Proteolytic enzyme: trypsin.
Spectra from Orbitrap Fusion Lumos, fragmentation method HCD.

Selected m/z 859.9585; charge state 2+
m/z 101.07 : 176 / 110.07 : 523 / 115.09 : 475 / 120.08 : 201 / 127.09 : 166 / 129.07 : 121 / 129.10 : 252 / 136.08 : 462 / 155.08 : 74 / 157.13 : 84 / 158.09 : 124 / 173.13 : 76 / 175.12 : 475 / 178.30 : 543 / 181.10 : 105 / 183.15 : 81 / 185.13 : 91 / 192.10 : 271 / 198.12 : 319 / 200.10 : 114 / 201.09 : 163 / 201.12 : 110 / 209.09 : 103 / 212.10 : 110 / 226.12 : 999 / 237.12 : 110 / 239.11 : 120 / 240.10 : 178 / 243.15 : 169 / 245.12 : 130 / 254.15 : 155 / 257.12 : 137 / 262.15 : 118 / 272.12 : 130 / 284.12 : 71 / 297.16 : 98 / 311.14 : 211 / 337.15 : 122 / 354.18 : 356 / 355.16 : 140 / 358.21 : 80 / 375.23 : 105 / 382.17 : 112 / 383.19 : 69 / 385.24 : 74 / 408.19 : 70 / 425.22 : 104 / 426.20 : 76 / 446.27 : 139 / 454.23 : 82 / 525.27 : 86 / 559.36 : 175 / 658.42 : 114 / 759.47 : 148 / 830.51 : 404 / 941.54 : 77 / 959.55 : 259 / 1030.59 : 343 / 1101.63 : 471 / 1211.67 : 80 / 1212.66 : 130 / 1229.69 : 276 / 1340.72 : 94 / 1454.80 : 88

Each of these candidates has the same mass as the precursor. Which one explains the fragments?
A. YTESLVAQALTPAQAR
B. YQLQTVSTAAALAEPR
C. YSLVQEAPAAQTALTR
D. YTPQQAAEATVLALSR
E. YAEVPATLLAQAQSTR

D: YTPQQAAEATVLALSR.

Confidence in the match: almost certain, 99%
Identified fragments: 175.12: y1, 262.15: y2, 375.23: y3, 446.27: y4, 559.36: y5, 658.42: y6, 759.47: y7, 830.51: y8, 959.55: y9, 1030.59: y10, 1101.63: y11, 1229.69: y12, 1454.80: y14, 158.09: y1-NH3, 245.12: y2-NH3, 358.21: y3-NH3, 941.54: y9-H2O, 1211.67: y12-H2O, 1212.66: y12-NH3, 1340.72: y13-NH3, 237.12: a2, 272.12: internal AAE, 354.18: internal PQQ, 385.24: internal ATVL, 425.22: internal PQQA, 101.07: Imm-Q, 136.08: Imm-Y